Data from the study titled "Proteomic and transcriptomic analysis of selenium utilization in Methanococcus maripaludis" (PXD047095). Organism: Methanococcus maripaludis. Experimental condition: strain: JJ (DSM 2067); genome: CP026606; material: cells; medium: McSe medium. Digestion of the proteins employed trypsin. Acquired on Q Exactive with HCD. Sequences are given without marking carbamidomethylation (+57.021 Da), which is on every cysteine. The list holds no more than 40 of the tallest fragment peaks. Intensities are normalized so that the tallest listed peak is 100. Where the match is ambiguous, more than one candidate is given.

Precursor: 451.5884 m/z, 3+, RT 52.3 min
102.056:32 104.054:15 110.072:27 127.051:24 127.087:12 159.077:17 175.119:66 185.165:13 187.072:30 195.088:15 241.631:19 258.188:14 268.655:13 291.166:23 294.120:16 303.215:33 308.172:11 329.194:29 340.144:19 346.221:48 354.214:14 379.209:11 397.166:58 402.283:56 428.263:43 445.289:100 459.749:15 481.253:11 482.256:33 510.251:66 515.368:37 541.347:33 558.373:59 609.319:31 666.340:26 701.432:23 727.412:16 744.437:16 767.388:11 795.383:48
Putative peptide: MAHGIVGELVK(carb)R
Estimated confidence: very likely
Modifications: carbamylation on K11
Formula: C58H101N19O16S
Theoretical neutral mass: 1351.7394 Da
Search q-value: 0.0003
Source protein: Argininosuccinate lyase (argH, O74026)
Location: 384-395
Species: Methanococcus maripaludis
Precursor neutral mass: 1351.743 Da
Annotated peaks:
- immonium E, 102.056
- immonium M, 104.054
- immonium H, 110.072
- int(GE-CO), 159.077
- y1, 175.119
- int(GE), 187.072
- int(HG), 195.088
- int(HGI), 308.172
- y2-NH3, 329.194
- b3, 340.144
- y2, 346.221
- int(AHGI), 379.209
- b4, 397.166
- y3-NH3, 428.263
- y3, 445.289
- a5, 482.256
- b5, 510.251
- y4-NH3, 541.347
- y4, 558.373
- b6, 609.319
- b7, 666.340
- y6-NH3, 727.412
- y6, 744.437
- a8, 767.388
- b8, 795.383